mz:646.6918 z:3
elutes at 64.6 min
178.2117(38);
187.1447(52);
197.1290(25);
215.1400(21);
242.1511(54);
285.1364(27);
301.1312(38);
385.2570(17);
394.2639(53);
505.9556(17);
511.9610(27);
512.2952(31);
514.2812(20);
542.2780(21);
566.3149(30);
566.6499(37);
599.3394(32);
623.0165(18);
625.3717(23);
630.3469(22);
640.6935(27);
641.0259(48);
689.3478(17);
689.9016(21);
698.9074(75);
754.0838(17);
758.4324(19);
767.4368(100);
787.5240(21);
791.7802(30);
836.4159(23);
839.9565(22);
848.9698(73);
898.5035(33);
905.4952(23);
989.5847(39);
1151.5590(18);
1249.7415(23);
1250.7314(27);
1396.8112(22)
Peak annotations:
| m/z | ion |
|---|---|
| 787.5240 | y7 |
| 394.2639 | y7++ |
| 989.5847 | y9 |
| 1249.7415 | y11 |
| 625.3717 | y11++ |
| 1396.8112 | y12 |
| 698.9074 | y12++ |
| 767.4368 | y13++ |
| 848.9698 | y14++ |
| 566.3149 | y14+++ |
| 898.5035 | y15++ |
| 599.3394 | y15+++ |
| 623.0165 | y16+++ |
| 242.1511 | b3 |
| 542.2780 | b5 |
| 689.3478 | b6 |
| 836.4159 | b7 |
| 1151.5590 | b10 |
| 385.2570 | y7-H2O++ |
| 689.9016 | y12-H2O++ |
| 758.4324 | y13-H2O++ |
| 839.9565 | y14-H2O++ |
| 514.2812 | a5 |
| 640.6935 | parent-H2O+++ |
| 641.0259 | parent-NH3+++ |
| 285.1364 | int HF |
| 301.1312 | int YH |
| 566.6499 | y14+++ 13C |
First choice: AAVYHFFISDGVRKSLK (0.99)
PTMs: none; Calculated monoisotopic mass: 1937.0523 Da; Mass error: +0.6 ppm; Explained intensity: 74%; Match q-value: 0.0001; Order not shown by the fragments: S9-D10, G11-K17

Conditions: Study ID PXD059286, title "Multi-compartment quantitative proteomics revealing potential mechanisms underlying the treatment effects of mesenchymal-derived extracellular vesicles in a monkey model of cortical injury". The biological source of the sample is Macaca mulatta. Sample details: material: depleted plasma; health: cortical injury of primary motor cortex; time: 14 days after injury (before second infusion). The proteins were cleaved with trypsin. Mass spectrometer Orbitrap Fusion Lumos, fragmentation HCD.